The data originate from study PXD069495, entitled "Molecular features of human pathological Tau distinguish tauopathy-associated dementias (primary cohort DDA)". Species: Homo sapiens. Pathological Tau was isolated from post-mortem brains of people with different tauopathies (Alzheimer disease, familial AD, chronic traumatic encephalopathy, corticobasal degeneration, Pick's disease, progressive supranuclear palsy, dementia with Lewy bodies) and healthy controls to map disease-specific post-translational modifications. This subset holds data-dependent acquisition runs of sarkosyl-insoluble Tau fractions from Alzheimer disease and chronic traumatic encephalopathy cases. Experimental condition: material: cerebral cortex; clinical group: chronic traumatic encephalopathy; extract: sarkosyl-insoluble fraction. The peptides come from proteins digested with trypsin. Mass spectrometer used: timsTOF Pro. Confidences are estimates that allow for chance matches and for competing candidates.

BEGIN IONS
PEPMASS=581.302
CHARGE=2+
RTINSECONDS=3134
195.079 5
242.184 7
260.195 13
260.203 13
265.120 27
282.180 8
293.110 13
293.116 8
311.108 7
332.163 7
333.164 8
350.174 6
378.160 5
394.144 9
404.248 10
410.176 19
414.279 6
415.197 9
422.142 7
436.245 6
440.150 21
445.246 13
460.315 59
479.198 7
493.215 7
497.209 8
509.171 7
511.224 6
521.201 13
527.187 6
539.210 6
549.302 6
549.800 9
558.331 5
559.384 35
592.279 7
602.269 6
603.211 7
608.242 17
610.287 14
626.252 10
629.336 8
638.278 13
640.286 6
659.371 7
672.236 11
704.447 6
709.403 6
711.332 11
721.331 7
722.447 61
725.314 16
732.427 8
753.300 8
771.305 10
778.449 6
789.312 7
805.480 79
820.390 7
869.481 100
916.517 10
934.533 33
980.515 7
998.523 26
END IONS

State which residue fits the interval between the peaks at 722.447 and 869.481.
Observed 147.034, residue mass 147.035, matched to methionine (M) with oxidation.

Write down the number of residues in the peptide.
It has 9 residues.

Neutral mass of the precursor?
(m/z − 1.00728) × 2 = 1160.589 Da.

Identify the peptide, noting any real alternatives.
1) YEM[Oxidation]YVSILK | 99%

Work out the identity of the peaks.
242.184 is y2-H2O, 260.195 is y2, 265.120 is a2, 293.116 is b2, 311.108 is M[Oxidation]Y internal, 332.163 is YVS-H2O internal, 350.174 is YVS internal, 410.176 is M[Oxidation]YV internal, 422.142 is b3-H2O, 440.150 is b3, 460.315 is y4, 497.209 is M[Oxidation]YVS internal, 549.302 is precursor-CH4SO++, 559.384 is y5, 603.211 is b4, 722.447 is y6, 725.314 is b6-CH4SO, 771.305 is b6-H2O, 789.312 is b6, 805.480 is y7-CH4SO, 869.481 is y7, 980.515 is y8-H2O, 998.523 is y8

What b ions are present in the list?
b2, b3, b4 and b6.

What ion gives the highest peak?
The signal at m/z 869.481 corresponds to y7, namely the last 7 residues (MYVSILK), charge 1+.

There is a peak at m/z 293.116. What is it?
The signal at m/z 293.116 is annotated b2: the first 2 residues (YE), charge 1+.